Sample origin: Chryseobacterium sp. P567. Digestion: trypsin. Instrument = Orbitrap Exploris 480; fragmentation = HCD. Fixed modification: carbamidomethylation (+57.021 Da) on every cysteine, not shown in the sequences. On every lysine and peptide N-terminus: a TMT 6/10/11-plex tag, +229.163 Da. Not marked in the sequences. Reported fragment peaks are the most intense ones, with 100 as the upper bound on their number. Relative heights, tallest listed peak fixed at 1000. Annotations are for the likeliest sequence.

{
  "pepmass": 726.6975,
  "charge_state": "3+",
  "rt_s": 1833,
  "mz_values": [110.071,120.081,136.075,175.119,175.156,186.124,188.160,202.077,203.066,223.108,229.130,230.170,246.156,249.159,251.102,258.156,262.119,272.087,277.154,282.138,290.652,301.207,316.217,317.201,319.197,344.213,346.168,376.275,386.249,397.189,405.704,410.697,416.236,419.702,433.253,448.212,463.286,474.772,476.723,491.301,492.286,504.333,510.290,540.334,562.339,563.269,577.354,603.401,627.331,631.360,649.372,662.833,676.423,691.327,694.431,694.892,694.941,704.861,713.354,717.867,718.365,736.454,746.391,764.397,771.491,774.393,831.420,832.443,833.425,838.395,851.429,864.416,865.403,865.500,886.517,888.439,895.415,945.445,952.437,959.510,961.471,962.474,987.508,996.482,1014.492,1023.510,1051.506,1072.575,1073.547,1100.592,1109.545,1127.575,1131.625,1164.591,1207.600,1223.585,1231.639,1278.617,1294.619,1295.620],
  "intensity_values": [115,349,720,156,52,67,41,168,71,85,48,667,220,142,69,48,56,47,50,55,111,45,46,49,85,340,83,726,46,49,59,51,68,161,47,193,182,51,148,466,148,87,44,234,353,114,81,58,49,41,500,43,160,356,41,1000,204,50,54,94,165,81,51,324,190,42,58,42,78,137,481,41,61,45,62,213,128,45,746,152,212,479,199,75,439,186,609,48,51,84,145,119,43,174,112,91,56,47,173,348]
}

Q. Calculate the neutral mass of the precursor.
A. 2177.071 Da, found by subtracting 1.00728 from the m/z and multiplying the difference by 3.

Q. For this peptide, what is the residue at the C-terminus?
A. Lysine [K].

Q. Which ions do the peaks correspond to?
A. y1 +K 376.275 | y2 +D 491.301 | y2 2+ 246.156 | y3 +A 562.339 | y4 +S 649.372 | y5 +D 764.397 | y6 +S 851.429 | y7 +Y 1014.492 | y8 +I 1127.575 | b2 +GE 416.236 | b3 +M[Oxidation] 563.269 | b4 +Q 691.327 | b5 +F 838.395 | b6 +G 895.415 | b7 +G 952.437 | b8 +V 1051.506 | b9 +I 1164.591 | y4-H2O 631.360 | y5-H2O 746.391 | y6-H2O 833.425 | y7-H2O 996.482 | b4-CH4SO 627.331 | b5-CH4SO 774.393 | b6-CH4SO 831.420 | b7-CH4SO 888.439 | b8-CH4SO 987.508 | b9-CH4SO 1100.592 | a8 1023.510 | int. SD 203.066 | int. YS-CO 223.108 | int. IY-CO 249.159 | int. YS 251.102 | int. FGG 262.119 | int. IY 277.154 | immonium F 120.081 | immonium Y 136.075 | whole tag 230.170

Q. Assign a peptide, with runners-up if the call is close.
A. GEM[Oxidation]QFGGVIYSDSADK, near certain, 99%